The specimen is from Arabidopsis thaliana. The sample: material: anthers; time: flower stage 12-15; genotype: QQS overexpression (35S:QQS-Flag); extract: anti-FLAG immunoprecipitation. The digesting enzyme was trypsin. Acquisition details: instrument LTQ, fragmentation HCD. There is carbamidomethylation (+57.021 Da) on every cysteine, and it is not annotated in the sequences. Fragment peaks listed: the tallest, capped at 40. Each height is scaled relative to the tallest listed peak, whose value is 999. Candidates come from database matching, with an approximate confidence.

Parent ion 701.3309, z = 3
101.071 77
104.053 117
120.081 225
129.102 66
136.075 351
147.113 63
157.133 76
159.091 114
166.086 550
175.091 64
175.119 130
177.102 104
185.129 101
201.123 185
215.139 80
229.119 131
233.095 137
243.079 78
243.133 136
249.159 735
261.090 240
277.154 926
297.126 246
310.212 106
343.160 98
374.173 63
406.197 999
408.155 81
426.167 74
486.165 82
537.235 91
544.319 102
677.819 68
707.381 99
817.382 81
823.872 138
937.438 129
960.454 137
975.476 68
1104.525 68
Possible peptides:
* VENLYEGPLDDQYANAIR + a sodium ion in place of a proton (+21.982 Da) (site open) (40%)
Peak assignments: imm Y = 136.075, a2 = 201.123, y14++ = 823.872, b2 = 229.119, y1 = 175.119, y16++ = 937.438, y5 = 544.319, y6 = 707.381, b3 = 343.160, imm Q = 101.071, y12++ = 677.819